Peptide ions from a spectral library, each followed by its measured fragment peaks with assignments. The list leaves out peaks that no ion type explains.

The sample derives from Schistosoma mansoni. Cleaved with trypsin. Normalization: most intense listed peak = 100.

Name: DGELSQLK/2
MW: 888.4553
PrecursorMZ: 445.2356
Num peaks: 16
84.081 17 imm(K-17)
86.097 100 imm(L/I)
88.040 25 a1
101.071 16 imm(Q)
102.055 44 imm(E)
129.102 17 y1-18
130.086 14 y1-17
145.061 22 a2
147.113 20 y1
173.056 33 b2
260.197 25 y2
302.098 17 b3
311.171 11 internal LSQ-18
329.182 17 internal LSQ
475.288 59 y4
588.372 58 y5
Confidence in the match: 0.99

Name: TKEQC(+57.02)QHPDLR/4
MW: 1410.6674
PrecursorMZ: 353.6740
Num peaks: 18
101.071 2 imm(Q)
102.055 7 imm(E)
110.071 66 imm(H)
112.087 3 imm(R-17)
133.043 3 imm(C(cam))
158.092 3 y1-17
175.119 20 y1
212.139 4 b2-18
213.087 2 internal PD
230.150 2 b2
250.645 4 y4^2
258.145 2 internal KE
271.177 3 y2-17
288.203 100 y2
289.097 3 internal QC(+57.02)
403.229 16 y3
500.282 56 y4
637.342 12 y5
Confidence in the match: 0.98